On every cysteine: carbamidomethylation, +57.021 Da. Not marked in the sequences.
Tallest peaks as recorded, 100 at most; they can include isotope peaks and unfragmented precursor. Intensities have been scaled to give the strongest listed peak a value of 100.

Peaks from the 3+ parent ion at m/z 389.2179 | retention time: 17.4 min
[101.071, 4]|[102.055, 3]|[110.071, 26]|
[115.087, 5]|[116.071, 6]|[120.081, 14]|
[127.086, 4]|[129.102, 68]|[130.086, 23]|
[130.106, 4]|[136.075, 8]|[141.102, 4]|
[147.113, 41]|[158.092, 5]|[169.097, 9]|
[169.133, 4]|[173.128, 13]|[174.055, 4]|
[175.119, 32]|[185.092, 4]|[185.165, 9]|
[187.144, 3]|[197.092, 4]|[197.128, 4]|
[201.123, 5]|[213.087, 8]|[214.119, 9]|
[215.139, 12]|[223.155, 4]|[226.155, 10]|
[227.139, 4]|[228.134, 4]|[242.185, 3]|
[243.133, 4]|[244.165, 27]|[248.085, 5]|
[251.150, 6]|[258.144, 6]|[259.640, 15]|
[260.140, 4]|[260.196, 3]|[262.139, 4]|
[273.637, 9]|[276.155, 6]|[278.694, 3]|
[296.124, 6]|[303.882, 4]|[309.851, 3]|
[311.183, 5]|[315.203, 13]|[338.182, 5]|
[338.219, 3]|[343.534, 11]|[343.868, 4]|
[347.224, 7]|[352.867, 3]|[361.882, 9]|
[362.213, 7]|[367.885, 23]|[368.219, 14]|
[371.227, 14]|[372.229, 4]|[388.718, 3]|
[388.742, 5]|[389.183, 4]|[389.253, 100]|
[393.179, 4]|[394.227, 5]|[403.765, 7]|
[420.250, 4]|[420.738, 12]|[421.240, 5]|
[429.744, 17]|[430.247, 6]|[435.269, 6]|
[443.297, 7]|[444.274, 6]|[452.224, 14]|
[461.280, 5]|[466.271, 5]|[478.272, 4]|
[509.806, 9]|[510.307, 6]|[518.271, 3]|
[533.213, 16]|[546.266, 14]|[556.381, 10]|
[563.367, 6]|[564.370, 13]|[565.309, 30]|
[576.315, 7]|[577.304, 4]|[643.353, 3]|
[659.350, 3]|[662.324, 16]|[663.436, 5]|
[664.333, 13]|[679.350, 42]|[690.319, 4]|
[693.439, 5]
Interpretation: M(+15.99)PDLHLKAPK - 99%
Error: -0.6 ppm; Matched intensity: 34%; Cleavages seen: 9 of 9; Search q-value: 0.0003; From protein: Neuroblast differentiation-associated protein AHNAK (AHNAK, Q09666); Taxon: Homo sapiens
Marked peaks: 110.07 -> Imm-H | 129.10 -> y1-H2O | 130.09 -> y1-NH3 | 130.11 -> y1-H2O 13C | 147.11 -> y1 | 226.16 -> y2-H2O | 227.14 -> y2-NH3 | 244.17 -> y2 | 278.69 -> y5++ | 296.12 -> b3-CH4SO | 315.20 -> y3 | 347.22 -> y6++ | 367.89 -> p-CH4SO+++ | 368.22 -> p-CH4SO+++ 13C | 403.77 -> y7++ | 443.30 -> y4 | 461.28 -> y8++ | 509.81 -> y9++ | 510.31 -> y9++ 13C | 546.27 -> b5-CH4SO | 556.38 -> y5 | 576.32 -> internal PDLHL | 659.35 -> b6-CH4SO | 693.44 -> y6

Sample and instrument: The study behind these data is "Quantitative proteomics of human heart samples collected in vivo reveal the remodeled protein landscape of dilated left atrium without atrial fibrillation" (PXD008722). In terms of species, the sample is from Homo sapiens. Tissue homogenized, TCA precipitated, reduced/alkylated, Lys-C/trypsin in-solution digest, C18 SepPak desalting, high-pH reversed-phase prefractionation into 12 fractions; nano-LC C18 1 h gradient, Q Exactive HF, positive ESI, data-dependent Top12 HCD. Sample conditions: material: right atrium biopsy; clinical group: mitral valve regurgitation; fraction: 8. Protein digestion was performed with trypsin. Fragmentation type: HCD.